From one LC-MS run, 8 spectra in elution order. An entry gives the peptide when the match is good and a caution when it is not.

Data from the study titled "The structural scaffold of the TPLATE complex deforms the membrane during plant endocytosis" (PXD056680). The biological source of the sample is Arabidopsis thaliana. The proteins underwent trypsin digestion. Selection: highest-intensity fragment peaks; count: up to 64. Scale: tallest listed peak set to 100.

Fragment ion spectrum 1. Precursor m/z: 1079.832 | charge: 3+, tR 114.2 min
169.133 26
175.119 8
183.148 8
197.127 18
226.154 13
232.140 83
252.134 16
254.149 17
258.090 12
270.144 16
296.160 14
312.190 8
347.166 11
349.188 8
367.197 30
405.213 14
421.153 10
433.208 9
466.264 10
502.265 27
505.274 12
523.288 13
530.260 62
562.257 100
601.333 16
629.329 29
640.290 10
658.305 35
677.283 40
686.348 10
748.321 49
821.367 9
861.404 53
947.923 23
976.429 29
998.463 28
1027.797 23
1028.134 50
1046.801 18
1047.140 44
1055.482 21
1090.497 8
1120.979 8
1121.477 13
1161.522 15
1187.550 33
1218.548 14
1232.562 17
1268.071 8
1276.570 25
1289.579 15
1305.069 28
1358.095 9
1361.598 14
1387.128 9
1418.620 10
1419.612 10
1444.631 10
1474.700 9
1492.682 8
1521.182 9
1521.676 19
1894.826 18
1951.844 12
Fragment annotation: 175.119 = y1 | 232.140 = y2 | 347.166 = y3 | 562.257 = y5 | 677.283 = y6 | 748.321 = y7 | 861.404 = y8 | 998.463 = y9 | 1161.522 = y10 | 1232.562 = y11 | 1361.598 = y12 | 1474.700 = y13 | 1894.826 = y16 | 947.923 = y16(2+) | 1120.979 = y20(2+) | 1276.570 = y23(2+) | 1358.095 = y24(2+) | 1492.682 = y27(2+) | 1027.797 = y28(3+) | 254.149 = b2 | 523.288 = b5 | 686.348 = b6 | 505.274 = b5-H2O | 226.154 = a2 | 252.134 = int. PTA-H2O | 258.090 = int. PC[+57.0215] | 270.144 = int. PTA | 296.160 = int. PPT | 312.190 = int. PLT | 367.197 = int. PPTA | 421.153 = int. PC[+57.0215]Y | 433.208 = int. PTAY | 530.260 = int. PPTAY | 1028.134 = y28(3+) 13C | 1121.477 = y20(2+) 13C
Top candidate: [+57.0215]-VPPTAYPLTGSSDPC[+57.0215]YIEAYHLADTNDGR
Assignment confidence: medium
Lower-ranked matches: none

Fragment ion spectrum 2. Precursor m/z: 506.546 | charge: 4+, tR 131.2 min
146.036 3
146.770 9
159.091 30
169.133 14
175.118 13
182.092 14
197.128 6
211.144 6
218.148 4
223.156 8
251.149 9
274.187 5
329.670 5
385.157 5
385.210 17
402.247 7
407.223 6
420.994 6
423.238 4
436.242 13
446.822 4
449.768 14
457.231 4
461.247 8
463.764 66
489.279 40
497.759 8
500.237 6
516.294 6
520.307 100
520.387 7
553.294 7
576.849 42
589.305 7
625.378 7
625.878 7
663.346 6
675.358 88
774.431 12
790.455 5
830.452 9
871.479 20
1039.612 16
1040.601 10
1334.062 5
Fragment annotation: 175.118 = y1 | 274.187 = y2 | 402.247 = y3 | 489.279 = y4 | 675.358 = y5 | 774.431 = y6 | 871.479 = y7 | 436.242 = y7(2+) | 251.149 = b2 | 407.223 = b7(2+) | 463.764 = b8(2+) | 1039.612 = b9 | 520.307 = b9(2+) | 576.849 = b10(2+) | 625.378 = b11(2+) | 329.670 = y5-NH3(2+) | 223.156 = a2 | 169.133 = int. PV-CO | 197.128 = int. PV | 211.144 = int. PI | 159.091 = immonium W | 625.878 = b11(2+) 13C
Top candidate: HLGLH[+57.0215]TPIIIPVWSQVR
Assignment confidence: very low
Lower-ranked matches: HIGIH[+57.0215]TPIIIPVWSQVR - very low

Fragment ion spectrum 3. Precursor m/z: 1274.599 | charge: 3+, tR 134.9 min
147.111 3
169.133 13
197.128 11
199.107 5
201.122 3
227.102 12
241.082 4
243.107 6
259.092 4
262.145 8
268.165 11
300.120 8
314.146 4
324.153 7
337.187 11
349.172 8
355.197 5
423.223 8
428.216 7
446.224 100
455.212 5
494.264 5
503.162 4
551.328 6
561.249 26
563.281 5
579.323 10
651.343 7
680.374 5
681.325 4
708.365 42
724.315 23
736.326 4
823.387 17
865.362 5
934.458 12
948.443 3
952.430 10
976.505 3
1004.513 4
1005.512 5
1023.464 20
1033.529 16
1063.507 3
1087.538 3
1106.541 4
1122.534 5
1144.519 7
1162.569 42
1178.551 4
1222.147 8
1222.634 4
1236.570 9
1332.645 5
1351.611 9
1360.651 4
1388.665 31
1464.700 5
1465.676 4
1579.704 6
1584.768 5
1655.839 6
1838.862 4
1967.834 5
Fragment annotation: 147.111 = y1 | 262.145 = y2 | 349.172 = y3 | 446.224 = y4 | 561.249 = y5 | 724.315 = y6 | 823.387 = y7 | 952.430 = y8 | 1023.464 = y9 | 1122.534 = y10 | 1236.570 = y11 | 1351.611 = y12 | 1464.700 = y13 | 1579.704 = y14 | 579.323 = b5 | 708.365 = b6 | 934.458 = b8 | 1033.529 = b9 | 1162.569 = b10 | 1388.665 = b12 | 1584.768 = b14 | 1655.839 = b15 | 428.216 = y4-H2O | 551.328 = a5 | 680.374 = a6 | 169.133 = int. PV-CO | 197.128 = int. PV | 199.107 = int. EP-CO | 201.122 = int. SI | 227.102 = int. EP | 241.082 = int. EE-H2O | 259.092 = int. EE | 268.165 = int. PVA | 300.120 = int. DPS | 324.153 = int. PEP | 355.197 = int. PVAS | 423.223 = int. PEPV | 455.212 = int. EPEV | 503.162 = int. EEED
Top candidate: VVVSH[+57.0215]EPEVEPEPVASIEEEDLDNVAEVYDPSDK
Assignment confidence: low
Lower-ranked matches: [+57.0215]-VVVSHEPEVEPEPVASIEEEDLDNVAEVYDPSDK - very low

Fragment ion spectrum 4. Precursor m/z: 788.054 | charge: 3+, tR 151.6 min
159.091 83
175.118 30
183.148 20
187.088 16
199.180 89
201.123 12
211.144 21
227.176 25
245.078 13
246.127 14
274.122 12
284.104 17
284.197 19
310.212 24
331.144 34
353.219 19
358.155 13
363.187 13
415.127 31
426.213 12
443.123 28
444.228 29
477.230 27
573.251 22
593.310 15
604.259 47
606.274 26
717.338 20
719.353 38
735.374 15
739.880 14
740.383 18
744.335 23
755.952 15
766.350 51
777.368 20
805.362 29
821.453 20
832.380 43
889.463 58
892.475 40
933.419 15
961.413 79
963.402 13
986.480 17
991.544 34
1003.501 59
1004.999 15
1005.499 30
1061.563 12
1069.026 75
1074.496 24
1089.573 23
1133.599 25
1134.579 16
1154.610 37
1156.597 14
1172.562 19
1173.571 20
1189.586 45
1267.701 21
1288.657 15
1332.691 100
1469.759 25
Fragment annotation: 363.187 = y3 | 477.230 = y4 | 606.274 = y5 | 719.353 = y6 | 889.463 = y8 | 1003.501 = y9 | 1189.586 = y10 | 1288.657 = y11 | 331.144 = b2 | 444.228 = b3 | 604.259 = b4 | 717.338 = b5 | 832.380 = b6 | 961.413 = b7 | 1074.496 = b8 | 1173.571 = b9 | 986.480 = y9-NH3 | 1172.562 = y10-NH3 | 426.213 = b3-H2O | 933.419 = a7 | 284.197 = int. GLL | 159.091 = immonium W
Top candidate: [+57.0215]-IC[+57.0215]LC[+57.0215]LDEIVWNGLLENTDK
Assignment confidence: medium
Lower-ranked matches: none

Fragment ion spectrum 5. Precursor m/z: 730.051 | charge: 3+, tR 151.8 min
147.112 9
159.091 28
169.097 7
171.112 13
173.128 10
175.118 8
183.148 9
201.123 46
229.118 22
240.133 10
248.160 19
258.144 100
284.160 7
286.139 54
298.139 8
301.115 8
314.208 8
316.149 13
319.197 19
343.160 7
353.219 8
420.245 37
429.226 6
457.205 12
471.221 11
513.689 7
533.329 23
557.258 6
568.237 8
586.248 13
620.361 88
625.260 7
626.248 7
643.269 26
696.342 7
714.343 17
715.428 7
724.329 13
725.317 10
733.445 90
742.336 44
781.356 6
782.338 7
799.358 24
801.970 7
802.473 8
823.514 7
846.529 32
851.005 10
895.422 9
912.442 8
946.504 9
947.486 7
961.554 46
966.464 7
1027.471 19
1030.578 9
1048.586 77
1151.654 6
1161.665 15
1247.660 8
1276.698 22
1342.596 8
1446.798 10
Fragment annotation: 147.112 = y1 | 248.160 = y2 | 319.197 = y3 | 420.245 = y4 | 533.329 = y5 | 620.361 = y6 | 733.445 = y7 | 846.529 = y8 | 961.554 = y9 | 1048.586 = y10 | 1161.665 = y11 | 1276.698 = y12 | 1446.798 = y14 | 286.139 = b2 | 343.160 = b3 | 471.221 = b4 | 586.248 = b5 | 643.269 = b6 | 742.336 = b7 | 799.358 = b8 | 912.442 = b9 | 1027.471 = b10 | 715.428 = y7-H2O | 1030.578 = y10-H2O | 568.237 = b5-H2O | 625.260 = b6-H2O | 724.329 = b7-H2O | 782.338 = b8-NH3 | 895.422 = b9-NH3 | 258.144 = a2 | 714.343 = a7 | 171.112 = int. IG | 173.128 = int. LS-CO | 201.123 = int. LS | 229.118 = int. LD | 298.139 = int. DLS-H2O | 301.115 = int. GQD | 314.208 = int. ILS | 316.149 = int. DLS
Top candidate: [+57.0215]-DIGQDGVGLDLSDILSLTATK
Assignment confidence: very low
Lower-ranked matches: D[+57.0215]IGQDGVGLDLSDILSLTATK - very low

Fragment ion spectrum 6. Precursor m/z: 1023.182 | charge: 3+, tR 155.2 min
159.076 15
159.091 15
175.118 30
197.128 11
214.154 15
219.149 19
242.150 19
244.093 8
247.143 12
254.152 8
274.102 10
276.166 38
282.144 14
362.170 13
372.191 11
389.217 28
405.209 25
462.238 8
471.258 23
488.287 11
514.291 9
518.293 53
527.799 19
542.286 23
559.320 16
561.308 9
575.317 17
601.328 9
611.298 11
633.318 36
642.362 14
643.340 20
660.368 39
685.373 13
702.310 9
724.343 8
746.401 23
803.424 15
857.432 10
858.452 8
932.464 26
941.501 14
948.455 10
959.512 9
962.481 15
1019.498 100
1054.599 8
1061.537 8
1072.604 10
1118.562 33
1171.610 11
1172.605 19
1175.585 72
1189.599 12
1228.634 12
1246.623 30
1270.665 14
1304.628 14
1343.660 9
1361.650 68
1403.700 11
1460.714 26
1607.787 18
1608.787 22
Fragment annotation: 175.118 = y1 | 276.166 = y2 | 405.209 = y3 | 518.293 = y4 | 633.318 = y5 | 746.401 = y6 | 932.464 = y7 | 1019.498 = y8 | 1118.562 = y9 | 1175.585 = y10 | 1246.623 = y11 | 1460.714 = y13 | 242.150 = b2 | 389.217 = b3 | 488.287 = b4 | 559.320 = b5 | 660.368 = b6 | 959.512 = b9 | 1072.604 = b10 | 1361.650 = b12 | 1607.787 = b14 | 1228.634 = y11-H2O | 372.191 = b3-NH3 | 471.258 = b4-NH3 | 642.362 = b6-H2O | 643.340 = b6-NH3 | 941.501 = b9-H2O | 1054.599 = b10-H2O | 1343.660 = b12-H2O | 214.154 = a2 | 219.149 = int. FV-CO | 244.093 = int. DAG | 247.143 = int. FV | 274.102 = int. SE[+57.0215] | 362.170 = int. FVD | 702.310 = int. PTTIEC[+57.0215] | 1608.787 = b14 13C
Top candidate: QLFVATPTTIEC[+57.0215]VFVDAGVSE[+57.0215]IDIETR
Assignment confidence: medium
Lower-ranked matches: none

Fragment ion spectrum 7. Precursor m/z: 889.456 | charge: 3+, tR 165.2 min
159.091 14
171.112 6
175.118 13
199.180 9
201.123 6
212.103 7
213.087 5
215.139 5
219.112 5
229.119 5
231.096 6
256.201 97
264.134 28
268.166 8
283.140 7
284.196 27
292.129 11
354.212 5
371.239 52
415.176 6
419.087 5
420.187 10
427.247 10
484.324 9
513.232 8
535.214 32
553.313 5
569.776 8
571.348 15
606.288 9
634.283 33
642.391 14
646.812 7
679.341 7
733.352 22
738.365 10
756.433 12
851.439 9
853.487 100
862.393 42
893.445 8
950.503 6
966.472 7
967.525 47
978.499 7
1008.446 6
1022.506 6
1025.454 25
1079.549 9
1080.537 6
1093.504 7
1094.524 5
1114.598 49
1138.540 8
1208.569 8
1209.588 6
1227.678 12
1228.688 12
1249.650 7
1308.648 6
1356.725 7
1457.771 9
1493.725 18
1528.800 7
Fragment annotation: 175.118 = y1 | 371.239 = y3 | 484.324 = y4 | 642.391 = y6 | 756.433 = y7 | 853.487 = y8 | 427.247 = y8(2+) | 967.525 = y9 | 1114.598 = y10 | 1227.678 = y11 | 1356.725 = y12 | 1457.771 = y13 | 1528.800 = y14 | 292.129 = b2 | 420.187 = b3 | 535.214 = b4 | 634.283 = b5 | 733.352 = b6 | 862.393 = b7 | 1025.454 = b8 | 1138.540 = b9 | 354.212 = y3-NH3 | 950.503 = y9-NH3 | 264.134 = a2 | 606.288 = a5 | 201.123 = int. SI | 212.103 = int. NP | 213.087 = int. TE-H2O | 229.119 = int. VE | 231.096 = int. TE | 283.140 = int. PNA | 1228.688 = y11 13C
Top candidate: [+57.0215]-SFQDVVEYLATELFNPNASIPVR
Assignment confidence: low
Lower-ranked matches: none

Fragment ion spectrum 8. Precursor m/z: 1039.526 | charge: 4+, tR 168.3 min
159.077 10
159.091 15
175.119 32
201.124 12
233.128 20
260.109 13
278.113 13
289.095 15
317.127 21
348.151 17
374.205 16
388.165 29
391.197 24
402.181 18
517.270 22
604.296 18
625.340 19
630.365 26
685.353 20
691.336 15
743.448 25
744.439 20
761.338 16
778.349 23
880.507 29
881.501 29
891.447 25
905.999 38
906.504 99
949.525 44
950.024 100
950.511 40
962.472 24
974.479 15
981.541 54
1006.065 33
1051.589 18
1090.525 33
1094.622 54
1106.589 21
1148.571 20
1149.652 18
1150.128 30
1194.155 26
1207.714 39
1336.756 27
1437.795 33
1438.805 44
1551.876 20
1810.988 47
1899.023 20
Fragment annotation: 175.119 = y1 | 517.270 = y5 | 630.365 = y6 | 743.448 = y7 | 880.507 = y8 | 981.541 = y9 | 1094.622 = y10 | 1207.714 = y11 | 1336.756 = y12 | 1437.795 = y13 | 1810.988 = y16 | 905.999 = y16(2+) | 949.525 = y17(2+) | 1006.065 = y18(2+) | 1149.652 = y21(2+) | 260.109 = b2 | 317.127 = b3 | 388.165 = b4 | 778.349 = b7 | 891.447 = b8 | 962.472 = b9 | 1090.525 = b10 | 761.338 = b7-NH3 | 159.077 = int. AS | 201.124 = int. SL | 278.113 = int. YN | 289.095 = int. C[+57.0215]GA | 374.205 = int. PYL | 391.197 = int. IYN | 402.181 = int. C[+57.0215]GAI | 604.296 = int. PYLTE | 906.504 = y16(2+) 13C | 950.024 = y17(2+) 13C | 1438.805 = y13 13C
Top candidate: VC[+57.0215]GAIYNLAQGYEDSGASSSLLSPYLTEIITHLLAAAER selected as M+1
Assignment confidence: high
Lower-ranked matches: none
Molecular formula: C183H289N47O61S
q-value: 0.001